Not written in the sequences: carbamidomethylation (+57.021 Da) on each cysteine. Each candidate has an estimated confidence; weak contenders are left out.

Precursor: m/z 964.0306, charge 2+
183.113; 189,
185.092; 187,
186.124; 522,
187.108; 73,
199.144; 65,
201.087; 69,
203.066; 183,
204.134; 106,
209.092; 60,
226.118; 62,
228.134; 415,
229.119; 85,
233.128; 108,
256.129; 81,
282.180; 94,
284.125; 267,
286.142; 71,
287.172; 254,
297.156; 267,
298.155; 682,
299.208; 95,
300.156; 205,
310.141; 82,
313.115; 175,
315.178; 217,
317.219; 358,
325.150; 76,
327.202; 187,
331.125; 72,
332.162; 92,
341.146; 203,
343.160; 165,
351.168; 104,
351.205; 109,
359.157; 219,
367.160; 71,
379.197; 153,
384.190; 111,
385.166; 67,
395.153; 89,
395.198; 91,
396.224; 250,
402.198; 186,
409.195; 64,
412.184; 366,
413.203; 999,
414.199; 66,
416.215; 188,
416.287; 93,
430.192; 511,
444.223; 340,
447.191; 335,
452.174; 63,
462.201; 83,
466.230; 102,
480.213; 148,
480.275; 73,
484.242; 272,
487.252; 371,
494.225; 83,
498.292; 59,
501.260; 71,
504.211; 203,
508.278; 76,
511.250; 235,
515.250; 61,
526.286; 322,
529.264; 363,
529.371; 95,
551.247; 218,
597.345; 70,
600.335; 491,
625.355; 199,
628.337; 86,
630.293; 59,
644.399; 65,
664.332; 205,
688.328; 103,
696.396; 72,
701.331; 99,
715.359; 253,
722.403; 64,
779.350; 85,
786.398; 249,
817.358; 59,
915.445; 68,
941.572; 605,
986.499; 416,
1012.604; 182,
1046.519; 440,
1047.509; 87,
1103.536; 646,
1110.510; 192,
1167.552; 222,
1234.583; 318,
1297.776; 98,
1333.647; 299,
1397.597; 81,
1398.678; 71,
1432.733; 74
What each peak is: 298.155 (b2-NH3+), 299.208 (y3-H2O+), 315.178 (b2+), 317.219 (y3+), 416.287 (y4+), 444.223 (b3+), 498.292 (y10-NH3++), 529.371 (y5+), 630.293 (b5+), 644.399 (y6+), 701.331 (b6+), 915.445 (b8+), 941.572 (y9+), 986.499 (b9+), 1012.604 (y10+), 1297.776 (y13+), 1398.678 (b13+)
Suggested sequence: WKEGEATLAPSLDLVGKI
Estimated confidence: 99%
Other candidates: none found
Chemical formula: C88H143N21O27; Theoretical neutral mass: 1926.0462 Da; Precursor neutral mass: 1926.047 Da; Order not shown by the fragments: W1-K2, G4-E5, T7-L8, P10-L12, G16-I18
Further peaks fit a co-eluting peptide: DSVGAVVMGPYADLAEGM[Oxidation]K (2+, m/z 963.45): 203.066 (b2+), 351.168 (y3+), 359.157 (b4+), 430.192 (b5+), 480.213 (y4+), 529.264 (b6+), 551.247 (y5+), 664.332 (y6+), 1110.510 (y10+)

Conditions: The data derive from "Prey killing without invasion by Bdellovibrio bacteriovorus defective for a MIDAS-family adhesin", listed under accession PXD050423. Sample details: organism: Escherichia coli prey with Bdellovibrio bacteriovorus predator; strain: B. bacteriovorus HD100 Δbd0875 on E. coli S17-1; material: empty bdelloplasts enriched by Percoll gradient; genotype: predator deletion of bd0875 (MIDAS adhesin). Digestion enzyme: trypsin. How were the spectra acquired? On Q Exactive, using HCD.